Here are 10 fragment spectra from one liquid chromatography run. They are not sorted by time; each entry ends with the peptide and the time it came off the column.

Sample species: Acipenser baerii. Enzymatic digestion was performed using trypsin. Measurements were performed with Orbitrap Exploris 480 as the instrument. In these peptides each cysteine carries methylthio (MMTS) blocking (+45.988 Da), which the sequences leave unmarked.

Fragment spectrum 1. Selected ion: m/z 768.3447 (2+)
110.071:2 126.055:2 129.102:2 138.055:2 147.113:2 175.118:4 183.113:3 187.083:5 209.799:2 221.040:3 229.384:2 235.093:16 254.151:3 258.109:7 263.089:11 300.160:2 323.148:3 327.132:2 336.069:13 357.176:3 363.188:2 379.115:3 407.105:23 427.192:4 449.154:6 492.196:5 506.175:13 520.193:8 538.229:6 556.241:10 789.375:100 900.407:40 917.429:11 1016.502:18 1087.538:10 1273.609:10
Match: ICADAVQPSNQESK [99%]
Peak identities:
110.071 2 ?
126.055 2 ?
129.102 2 y1-18
138.055 2 ?
147.113 2 y1
175.118 4 ?
183.113 3 ?
187.083 5 ?
209.799 2 ?
221.040 3 CA internal
229.384 2 ?
235.093 16 a2
254.151 3 ?
258.109 7 QE internal
263.089 11 b2
300.160 2 ?
323.148 3 ?
327.132 2 ?
336.069 13 CAD internal
357.176 3 ADAV internal
363.188 2 y3
379.115 3 ?
407.105 23 CADA internal
427.192 4 QPSN internal
449.154 6 b4
492.196 5 a5
506.175 13 ?
520.193 8 b5
538.229 6 ?
556.241 10 PSNQE internal
789.375 100 y7
900.407 40 y8-17
917.429 11 y8
1016.502 18 y9
1087.538 10 y10
1273.609 10 y12
RT (min): 20.4

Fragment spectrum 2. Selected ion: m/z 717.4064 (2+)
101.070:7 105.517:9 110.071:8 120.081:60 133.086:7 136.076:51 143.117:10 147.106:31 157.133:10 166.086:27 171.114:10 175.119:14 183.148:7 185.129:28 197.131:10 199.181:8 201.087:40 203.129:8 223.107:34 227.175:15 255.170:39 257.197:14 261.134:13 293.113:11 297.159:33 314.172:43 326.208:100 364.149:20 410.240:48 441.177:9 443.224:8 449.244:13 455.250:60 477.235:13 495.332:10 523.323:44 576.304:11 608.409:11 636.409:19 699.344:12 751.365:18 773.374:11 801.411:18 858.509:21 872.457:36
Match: LAEYVPGAALLLGF [99%]
Peak identities:
101.070 7 ?
105.517 9 ?
110.071 8 ?
120.081 60 F immonium
133.086 7 ?
136.076 51 Y immonium
143.117 10 ?
147.106 31 ?
157.133 10 a2
166.086 27 y1
171.114 10 ?
175.119 14 ?
183.148 7 ?
185.129 28 b2
197.131 10 ?
199.181 8 ?
201.087 40 ?
203.129 8 ?
223.107 34 y2
227.175 15 ?
255.170 39 ?
257.197 14 ?
261.134 13 ?
293.113 11 ?
297.159 33 ?
314.172 43 b3
326.208 100 ?
364.149 20 AEY internal
410.240 48 PGAAL internal
441.177 9 ?
443.224 8 ?
449.244 13 ?
455.250 60 ?
477.235 13 b4
495.332 10 ?
523.323 44 PGAALL internal
576.304 11 b5
608.409 11 ?
636.409 19 ?
699.344 12 ?
751.365 18 ?
773.374 11 ?
801.411 18 b8
858.509 21 y9
872.457 36 b9
RT (min): 86.0

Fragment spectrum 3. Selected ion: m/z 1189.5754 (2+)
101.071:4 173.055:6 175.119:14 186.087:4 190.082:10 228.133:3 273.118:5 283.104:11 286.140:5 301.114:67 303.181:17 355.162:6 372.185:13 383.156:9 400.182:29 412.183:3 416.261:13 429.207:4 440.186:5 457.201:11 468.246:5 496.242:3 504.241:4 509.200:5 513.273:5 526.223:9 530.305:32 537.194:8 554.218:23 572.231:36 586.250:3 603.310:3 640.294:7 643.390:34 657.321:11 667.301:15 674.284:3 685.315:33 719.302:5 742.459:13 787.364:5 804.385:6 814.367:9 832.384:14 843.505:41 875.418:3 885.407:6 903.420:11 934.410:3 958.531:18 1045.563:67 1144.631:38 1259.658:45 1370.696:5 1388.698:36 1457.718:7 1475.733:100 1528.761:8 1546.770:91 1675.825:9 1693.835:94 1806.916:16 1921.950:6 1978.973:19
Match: N(+0.98)GQVGDIFASEDVSDTVLNIQR [98%]
Peak identities:
101.071 4 Q immonium
173.055 6 b2
175.119 14 y1
186.087 4 GQ internal
190.082 10 ?
228.133 3 QV internal
273.118 5 a3
283.104 11 b3-18
286.140 5 GDI internal
301.114 67 b3
303.181 17 ?
355.162 6 ?
372.185 13 a4
383.156 9 b4-17
400.182 29 b4
412.183 3 ?
416.261 13 y3
429.207 4 a5
440.186 5 ?
457.201 11 b5
468.246 5 ?
496.242 3 ?
504.241 4 ?
509.200 5 ?
513.273 5 y4-17
526.223 9 ?
530.305 32 y4
537.194 8 ?
554.218 23 b6-18
572.231 36 b6
586.250 3 ?
603.310 3 ?
640.294 7 ?
643.390 34 y5
657.321 11 a7
667.301 15 b7-18
674.284 3 ?
685.315 33 b7
719.302 5 ?
742.459 13 y6
787.364 5 ?
804.385 6 a8
814.367 9 b8-18
832.384 14 b8
843.505 41 y7
875.418 3 ?
885.407 6 b9-18
903.420 11 b9
934.410 3 ?
958.531 18 y8
1045.563 67 y9
1144.631 38 y10
1259.658 45 y11
1370.696 5 y12-18
1388.698 36 y12
1457.718 7 y13-18
1475.733 100 y13
1528.761 8 y14-18
1546.770 91 y14
1675.825 9 y15-18
1693.835 94 y15
1806.916 16 y16
1921.950 6 y17
1978.973 19 y18
RT (min): 80.4

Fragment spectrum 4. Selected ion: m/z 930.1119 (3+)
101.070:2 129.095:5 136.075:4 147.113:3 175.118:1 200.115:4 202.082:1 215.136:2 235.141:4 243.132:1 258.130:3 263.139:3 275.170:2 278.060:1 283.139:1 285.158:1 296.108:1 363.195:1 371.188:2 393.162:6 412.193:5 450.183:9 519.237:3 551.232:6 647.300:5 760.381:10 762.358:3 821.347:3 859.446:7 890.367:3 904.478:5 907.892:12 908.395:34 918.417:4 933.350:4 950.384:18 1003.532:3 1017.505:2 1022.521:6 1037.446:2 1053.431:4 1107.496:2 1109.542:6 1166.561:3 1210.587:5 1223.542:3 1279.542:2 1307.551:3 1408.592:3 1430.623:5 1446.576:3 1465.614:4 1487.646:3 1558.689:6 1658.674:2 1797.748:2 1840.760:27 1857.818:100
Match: VYELQEVGVQGVCQTSYVIQEDQK [99%]
Peak identities:
101.070 2 Q immonium
129.095 5 ?
136.075 4 Y immonium
147.113 3 y1
175.118 1 ?
200.115 4 ?
202.082 1 ?
215.136 2 ?
235.141 4 a2
243.132 1 ?
258.130 3 ?
263.139 3 b2
275.170 2 y2
278.060 1 ?
283.139 1 ?
285.158 1 ?
296.108 1 ?
363.195 1 ?
371.188 2 ?
393.162 6 ?
412.193 5 ?
450.183 9 ?
519.237 3 y4
551.232 6 ?
647.300 5 y5
760.381 10 y6
762.358 3 b6
821.347 3 ?
859.446 7 y7
890.367 3 ?
904.478 5 ?
907.892 12 ?
908.395 34 ?
918.417 4 ?
933.350 4 ?
950.384 18 ?
1003.532 3 ?
1017.505 2 ?
1022.521 6 y8
1037.446 2 ?
1053.431 4 ?
1107.496 2 ?
1109.542 6 y9
1166.561 3 ?
1210.587 5 y10
1223.542 3 ?
1279.542 2 ?
1307.551 3 ?
1408.592 3 ?
1430.623 5 ?
1446.576 3 ?
1465.614 4 ?
1487.646 3 y12
1558.689 6 ?
1658.674 2 ?
1797.748 2 ?
1840.760 27 ?
1857.818 100 ?
RT (min): 73.0

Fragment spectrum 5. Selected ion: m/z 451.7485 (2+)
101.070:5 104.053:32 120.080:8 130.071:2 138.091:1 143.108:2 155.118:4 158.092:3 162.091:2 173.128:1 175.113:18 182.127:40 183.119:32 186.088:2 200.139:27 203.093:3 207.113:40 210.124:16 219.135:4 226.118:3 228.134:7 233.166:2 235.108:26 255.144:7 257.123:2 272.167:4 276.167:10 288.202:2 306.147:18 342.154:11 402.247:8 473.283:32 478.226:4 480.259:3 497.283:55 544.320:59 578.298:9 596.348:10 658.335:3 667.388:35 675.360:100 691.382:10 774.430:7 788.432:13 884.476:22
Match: QVMAANLR [99%]
Peak identities:
101.070 5 a1
104.053 32 M immonium
120.080 8 ?
130.071 2 ?
138.091 1 ?
143.108 2 ?
155.118 4 ?
158.092 3 y1-17
162.091 2 ?
173.128 1 ?
175.113 18 ?
182.127 40 ?
183.119 32 ?
186.088 2 AN internal
200.139 27 a2
203.093 3 ?
207.113 40 ?
210.124 16 b2-18
219.135 4 ?
226.118 3 ?
228.134 7 b2
233.166 2 ?
235.108 26 ?
255.144 7 ?
257.123 2 AAN internal
272.167 4 ?
276.167 10 ?
288.202 2 y2
306.147 18 ?
342.154 11 ?
402.247 8 y3
473.283 32 y4
478.226 4 ?
480.259 3 ?
497.283 55 ?
544.320 59 y5
578.298 9 ?
596.348 10 ?
658.335 3 y6-17
667.388 35 ?
675.360 100 y6
691.382 10 ?
774.430 7 y7
788.432 13 ?
884.476 22 ?
RT (min): 28.0

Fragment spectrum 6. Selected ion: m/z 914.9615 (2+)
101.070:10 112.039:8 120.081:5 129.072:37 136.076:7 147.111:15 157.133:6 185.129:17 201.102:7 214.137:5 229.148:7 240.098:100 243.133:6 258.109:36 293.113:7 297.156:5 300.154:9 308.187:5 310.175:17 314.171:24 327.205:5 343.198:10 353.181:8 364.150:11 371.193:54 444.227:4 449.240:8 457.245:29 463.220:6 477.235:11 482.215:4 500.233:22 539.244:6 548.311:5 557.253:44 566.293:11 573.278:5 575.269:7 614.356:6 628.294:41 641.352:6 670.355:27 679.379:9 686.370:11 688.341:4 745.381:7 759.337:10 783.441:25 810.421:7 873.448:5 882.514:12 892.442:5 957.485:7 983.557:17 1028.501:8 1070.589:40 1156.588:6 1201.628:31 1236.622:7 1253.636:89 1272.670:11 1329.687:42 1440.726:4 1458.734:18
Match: LAEYVPGAAFMLGFSQK [90%]
Peak identities:
101.070 10 Q immonium
112.039 8 ?
120.081 5 F immonium
129.072 37 ?
136.076 7 Y immonium
147.111 15 y1
157.133 6 a2
185.129 17 b2
201.102 7 ?
214.137 5 ?
229.148 7 ?
240.098 100 ?
243.133 6 ?
258.109 36 ?
293.113 7 ?
297.156 5 PGAA internal
300.154 9 ?
308.187 5 ?
310.175 17 ?
314.171 24 b3
327.205 5 ?
343.198 10 ?
353.181 8 ?
364.150 11 AEY internal
371.193 54 ?
444.227 4 PGAAF internal
449.240 8 a4
457.245 29 ?
463.220 6 AEYV internal
477.235 11 b4
482.215 4 ?
500.233 22 ?
539.244 6 ?
548.311 5 ?
557.253 44 ?
566.293 11 y5
573.278 5 ?
575.269 7 PGAAFM internal
614.356 6 ?
628.294 41 ?
641.352 6 ?
670.355 27 ?
679.379 9 y6
686.370 11 ?
688.341 4 ?
745.381 7 ?
759.337 10 ?
783.441 25 ?
810.421 7 y7
873.448 5 ?
882.514 12 ?
892.442 5 ?
957.485 7 y8
983.557 17 ?
1028.501 8 ?
1070.589 40 ?
1156.588 6 y11
1201.628 31 ?
1236.622 7 y12-17
1253.636 89 y12
1272.670 11 ?
1329.687 42 ?
1440.726 4 ?
1458.734 18 ?
RT (min): 85.9

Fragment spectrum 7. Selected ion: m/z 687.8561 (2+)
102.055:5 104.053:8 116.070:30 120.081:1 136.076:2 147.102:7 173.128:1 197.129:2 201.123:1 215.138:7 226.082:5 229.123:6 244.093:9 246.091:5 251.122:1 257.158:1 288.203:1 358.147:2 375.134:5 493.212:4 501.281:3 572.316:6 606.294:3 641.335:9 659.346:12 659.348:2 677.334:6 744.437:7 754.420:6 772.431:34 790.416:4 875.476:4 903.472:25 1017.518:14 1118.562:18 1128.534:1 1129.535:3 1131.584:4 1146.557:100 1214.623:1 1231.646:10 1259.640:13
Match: RSSGLASIMNEIP [99%]
Peak identities:
102.055 5 E immonium
104.053 8 M immonium
116.070 30 y1
120.081 1 ?
136.076 2 ?
147.102 7 ?
173.128 1 SI-28 internal
197.129 2 ?
201.123 1 SI internal
215.138 7 ?
226.082 5 NE-18 internal
229.123 6 ?
244.093 9 NE internal
246.091 5 MN internal
251.122 1 ?
257.158 1 ?
288.203 1 ?
358.147 2 ?
375.134 5 MNE internal
493.212 4 ?
501.281 3 b5
572.316 6 b6
606.294 3 ?
641.335 9 b7-18
659.346 12 b7
659.348 2 ?
677.334 6 ?
744.437 7 a8
754.420 6 b8-18
772.431 34 b8
790.416 4 ?
875.476 4 a9
903.472 25 b9
1017.518 14 b10
1118.562 18 a11
1128.534 1 ?
1129.535 3 b11-17
1131.584 4 ?
1146.557 100 b11
1214.623 1 ?
1231.646 10 a12
1259.640 13 b12
RT (min): 68.5

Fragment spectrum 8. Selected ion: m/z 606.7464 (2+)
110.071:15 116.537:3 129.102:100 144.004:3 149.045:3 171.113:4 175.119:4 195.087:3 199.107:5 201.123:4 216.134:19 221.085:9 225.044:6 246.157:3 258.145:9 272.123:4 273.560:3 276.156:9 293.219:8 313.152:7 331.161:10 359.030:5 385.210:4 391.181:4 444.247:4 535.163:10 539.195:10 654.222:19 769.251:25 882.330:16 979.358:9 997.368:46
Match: SKDLN(+0.98)NCDEK [98%]
Peak identities:
110.071 15 ?
116.537 3 ?
129.102 100 y1-18
144.004 3 ?
149.045 3 ?
171.113 4 ?
175.119 4 ?
195.087 3 ?
199.107 5 b2-17
201.123 4 ?
216.134 19 b2
221.085 9 ?
225.044 6 ?
246.157 3 ?
258.145 9 y2-18
272.123 4 ?
273.560 3 ?
276.156 9 y2
293.219 8 ?
313.152 7 b3-18
331.161 10 b3
359.030 5 ?
385.210 4 ?
391.181 4 y3
444.247 4 b4
535.163 10 ?
539.195 10 ?
654.222 19 y5
769.251 25 y6
882.330 16 y7
979.358 9 y8-18
997.368 46 y8
RT (min): 7.6

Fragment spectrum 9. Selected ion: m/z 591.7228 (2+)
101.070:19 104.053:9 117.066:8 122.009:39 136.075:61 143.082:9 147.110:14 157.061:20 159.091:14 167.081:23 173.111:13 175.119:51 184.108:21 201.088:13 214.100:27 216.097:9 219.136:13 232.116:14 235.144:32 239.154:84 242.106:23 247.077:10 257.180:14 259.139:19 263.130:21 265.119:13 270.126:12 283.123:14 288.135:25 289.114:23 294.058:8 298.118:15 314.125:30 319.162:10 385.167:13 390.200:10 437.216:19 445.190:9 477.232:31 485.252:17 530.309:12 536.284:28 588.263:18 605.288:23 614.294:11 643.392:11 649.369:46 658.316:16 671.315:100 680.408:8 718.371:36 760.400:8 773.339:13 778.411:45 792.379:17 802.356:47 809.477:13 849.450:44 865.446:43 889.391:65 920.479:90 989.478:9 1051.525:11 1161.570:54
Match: SGCSMGEYFR [99%]
Peak identities:
101.070 19 ?
104.053 9 M immonium
117.066 8 a2
122.009 39 ?
136.075 61 Y immonium
143.082 9 ?
147.110 14 ?
157.061 20 ?
159.091 14 ?
167.081 23 ?
173.111 13 ?
175.119 51 y1
184.108 21 ?
201.088 13 ?
214.100 27 ?
216.097 9 ?
219.136 13 ?
232.116 14 ?
235.144 32 ?
239.154 84 ?
242.106 23 ?
247.077 10 ?
257.180 14 ?
259.139 19 ?
263.130 21 ?
265.119 13 ?
270.126 12 ?
283.123 14 ?
288.135 25 ?
289.114 23 ?
294.058 8 b3
298.118 15 ?
314.125 30 ?
319.162 10 ?
385.167 13 ?
390.200 10 ?
437.216 19 ?
445.190 9 ?
477.232 31 ?
485.252 17 y3
530.309 12 ?
536.284 28 ?
588.263 18 ?
605.288 23 ?
614.294 11 y4
643.392 11 ?
649.369 46 ?
658.316 16 ?
671.315 100 y5
680.408 8 ?
718.371 36 ?
760.400 8 ?
773.339 13 ?
778.411 45 ?
792.379 17 ?
802.356 47 y6
809.477 13 ?
849.450 44 ?
865.446 43 ?
889.391 65 y7
920.479 90 ?
989.478 9 ?
1051.525 11 ?
1161.570 54 ?
RT (min): 50.9

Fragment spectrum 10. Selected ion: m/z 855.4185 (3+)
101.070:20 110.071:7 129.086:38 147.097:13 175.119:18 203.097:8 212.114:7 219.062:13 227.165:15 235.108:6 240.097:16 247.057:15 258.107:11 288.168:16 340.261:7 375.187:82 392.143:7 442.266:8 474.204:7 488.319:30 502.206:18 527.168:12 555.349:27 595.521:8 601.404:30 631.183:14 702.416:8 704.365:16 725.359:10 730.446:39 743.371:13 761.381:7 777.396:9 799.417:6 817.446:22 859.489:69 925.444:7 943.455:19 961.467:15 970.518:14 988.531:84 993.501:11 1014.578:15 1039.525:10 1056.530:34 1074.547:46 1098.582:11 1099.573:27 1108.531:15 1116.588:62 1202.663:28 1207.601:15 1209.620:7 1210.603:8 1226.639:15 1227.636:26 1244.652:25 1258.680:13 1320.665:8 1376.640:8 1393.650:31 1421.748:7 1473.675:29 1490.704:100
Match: EQN(+0.98)FKLEALPCQQEEELLSLR [95%]
Peak identities:
101.070 20 Q immonium
110.071 7 ?
129.086 38 ?
147.097 13 ?
175.119 18 y1
203.097 8 ?
212.114 7 ?
219.062 13 PC-28 internal
227.165 15 ?
235.108 6 ?
240.097 16 b2-18
247.057 15 PC internal
258.107 11 b2
288.168 16 ?
340.261 7 ?
375.187 82 ?
392.143 7 ?
442.266 8 KLEA internal
474.204 7 ?
488.319 30 y4
502.206 18 ?
527.168 12 ?
555.349 27 ?
595.521 8 ?
601.404 30 y5
631.183 14 ?
702.416 8 ?
704.365 16 ?
725.359 10 ?
730.446 39 y6
743.371 13 b6-18
761.381 7 b6
777.396 9 ?
799.417 6 ?
817.446 22 ?
859.489 69 y7
925.444 7 ?
943.455 19 b8-18
961.467 15 b8
970.518 14 y8-18
988.531 84 y8
993.501 11 ?
1014.578 15 ?
1039.525 10 ?
1056.530 34 b9-18
1074.547 46 b9
1098.582 11 y9-18
1099.573 27 y9-17
1108.531 15 ?
1116.588 62 y9
1202.663 28 ?
1207.601 15 ?
1209.620 7 ?
1210.603 8 ?
1226.639 15 y10-18
1227.636 26 ?
1244.652 25 y10
1258.680 13 ?
1320.665 8 ?
1376.640 8 ?
1393.650 31 y11
1421.748 7 ?
1473.675 29 y12-17
1490.704 100 y12
RT (min): 83.6